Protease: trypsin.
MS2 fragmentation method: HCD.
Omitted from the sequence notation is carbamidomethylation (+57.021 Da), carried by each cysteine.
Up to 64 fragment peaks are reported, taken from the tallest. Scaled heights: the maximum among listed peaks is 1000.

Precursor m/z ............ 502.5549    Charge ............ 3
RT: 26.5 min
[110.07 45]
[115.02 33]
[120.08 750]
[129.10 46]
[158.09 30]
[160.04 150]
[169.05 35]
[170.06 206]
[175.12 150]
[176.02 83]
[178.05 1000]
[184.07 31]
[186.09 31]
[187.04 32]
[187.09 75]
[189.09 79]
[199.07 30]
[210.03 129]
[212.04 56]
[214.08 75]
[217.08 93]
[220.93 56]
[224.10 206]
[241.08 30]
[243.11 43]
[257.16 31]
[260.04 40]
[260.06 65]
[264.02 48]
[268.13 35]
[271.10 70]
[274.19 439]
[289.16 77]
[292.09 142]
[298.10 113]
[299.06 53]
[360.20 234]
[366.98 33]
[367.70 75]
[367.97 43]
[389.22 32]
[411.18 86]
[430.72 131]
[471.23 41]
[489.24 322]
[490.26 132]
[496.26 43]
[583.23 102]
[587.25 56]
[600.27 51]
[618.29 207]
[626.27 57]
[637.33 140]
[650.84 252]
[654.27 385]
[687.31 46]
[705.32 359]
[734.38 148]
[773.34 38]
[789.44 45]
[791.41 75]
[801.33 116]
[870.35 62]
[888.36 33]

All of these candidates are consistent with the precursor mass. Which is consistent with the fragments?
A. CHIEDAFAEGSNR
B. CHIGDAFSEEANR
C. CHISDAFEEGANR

Choice B, CHIGDAFSEEANR.

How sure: 99%
Fragment ions: 110.07 is Imm-H, 120.08 is Imm-F, 158.09 is y1-NH3, 175.12 is y1, 186.09 is int AN, 189.09 is int SE-CO, 199.07 is int SE-H2O, 217.08 is int SE, 289.16 is y2, 298.10 is b2, 360.20 is y3, 411.18 is b3, 471.23 is y4-H2O, 489.24 is y4, 583.23 is b5, 600.27 is y5-H2O, 618.29 is y5, 626.27 is a6, 654.27 is b6, 687.31 is y6-H2O, 705.32 is y6, 773.34 is a7, 801.33 is b7, 870.35 is b8-H2O, 888.36 is b8